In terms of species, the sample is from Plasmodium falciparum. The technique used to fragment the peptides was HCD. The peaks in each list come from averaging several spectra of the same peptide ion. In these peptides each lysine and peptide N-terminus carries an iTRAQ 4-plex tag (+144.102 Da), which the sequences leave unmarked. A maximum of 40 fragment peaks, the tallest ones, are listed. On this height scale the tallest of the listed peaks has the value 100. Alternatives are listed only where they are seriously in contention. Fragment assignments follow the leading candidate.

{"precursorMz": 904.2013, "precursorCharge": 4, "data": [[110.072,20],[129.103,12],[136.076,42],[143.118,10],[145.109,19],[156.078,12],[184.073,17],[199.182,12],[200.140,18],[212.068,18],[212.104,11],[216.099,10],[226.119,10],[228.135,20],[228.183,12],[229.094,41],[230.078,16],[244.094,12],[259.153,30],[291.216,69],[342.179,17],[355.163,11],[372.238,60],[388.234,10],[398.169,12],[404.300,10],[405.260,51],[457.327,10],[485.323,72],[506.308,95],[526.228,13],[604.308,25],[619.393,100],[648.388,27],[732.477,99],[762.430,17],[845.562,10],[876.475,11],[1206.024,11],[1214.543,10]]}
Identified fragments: 110.07 [imm. H], 136.08 [imm. Y], 145.11 [tag ion], 200.14 [internal NI-CO], 216.10 [internal TN], 228.14 [internal NI], 229.09 [internal NN], 230.08 [internal ND], 259.15 [b1+], 291.22 [y1+], 342.18 [internal NNI], 372.24 [b2+], 388.23 [y2-NH3+], 405.26 [y2+], 457.33 [a3+], 485.32 [b3+], 506.31 [y3+], 619.39 [y4+], 648.39 [b4+], 732.48 [y5+], 762.43 [b5+], 845.56 [y6+], 876.48 [b6+], 1206.02 [b20-NH3++], 1214.54 [b20++]
Proposed sequence: NIIYNNNNDDNNINHNNSEGINNIILTNK
Posterior probability: 0.90
Mods: only the fixed ones
Elemental formula: C145[13C]6H241N47[15N]2O54
Monoisotopic mass: 3612.7760 Da
Explained intensity: 82%
Order not shown by the fragments: N7-G20, I21-N23